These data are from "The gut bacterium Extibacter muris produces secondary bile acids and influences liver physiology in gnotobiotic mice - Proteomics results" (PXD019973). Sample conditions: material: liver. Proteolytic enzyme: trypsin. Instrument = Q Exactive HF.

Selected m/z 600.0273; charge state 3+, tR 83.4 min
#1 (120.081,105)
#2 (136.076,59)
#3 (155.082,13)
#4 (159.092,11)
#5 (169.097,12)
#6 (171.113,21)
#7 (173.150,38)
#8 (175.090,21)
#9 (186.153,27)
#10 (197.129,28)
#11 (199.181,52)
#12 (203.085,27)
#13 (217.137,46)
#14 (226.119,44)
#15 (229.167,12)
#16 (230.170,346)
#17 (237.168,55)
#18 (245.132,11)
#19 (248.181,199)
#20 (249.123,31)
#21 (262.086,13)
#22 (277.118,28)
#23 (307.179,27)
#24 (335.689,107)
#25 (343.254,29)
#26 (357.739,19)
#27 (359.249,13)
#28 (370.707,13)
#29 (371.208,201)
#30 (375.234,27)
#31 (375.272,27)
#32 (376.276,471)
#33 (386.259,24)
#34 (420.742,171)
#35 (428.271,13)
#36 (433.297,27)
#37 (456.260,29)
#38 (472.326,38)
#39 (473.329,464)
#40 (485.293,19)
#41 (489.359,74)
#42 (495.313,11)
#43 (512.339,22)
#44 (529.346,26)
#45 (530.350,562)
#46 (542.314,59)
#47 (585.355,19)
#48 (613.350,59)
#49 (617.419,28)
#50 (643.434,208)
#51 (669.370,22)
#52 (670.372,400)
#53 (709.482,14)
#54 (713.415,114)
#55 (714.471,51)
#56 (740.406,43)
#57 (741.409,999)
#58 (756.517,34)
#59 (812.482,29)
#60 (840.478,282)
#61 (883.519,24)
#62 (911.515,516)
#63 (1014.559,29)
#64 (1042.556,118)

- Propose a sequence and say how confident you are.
  (+229.16)-PTGGAGAVAMLIGPK(+229.16)
Chance of being right: 0.99
Alternatives: none found

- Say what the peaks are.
  y1 (376.276); y2 (473.329); y2^2 (237.168); y3 (530.350); y4 (643.434); y5 (756.517); b2 (428.271); b3 (485.293); b4 (542.314); b5 (613.350); b6 (670.372); b7 (741.409); b8 (840.478); b9 (911.515); b10 (1042.556); y1-NH3 (359.249); y3-H2O (512.339); a5 (585.355); a7 (713.415); a8 (812.482); a9 (883.519); a10 (1014.559); internal GP (155.082); internal AV (171.113); internal AM-CO (175.090); internal AM (203.085); internal ML-CO (217.137); internal ML (245.132); whole tag (230.170)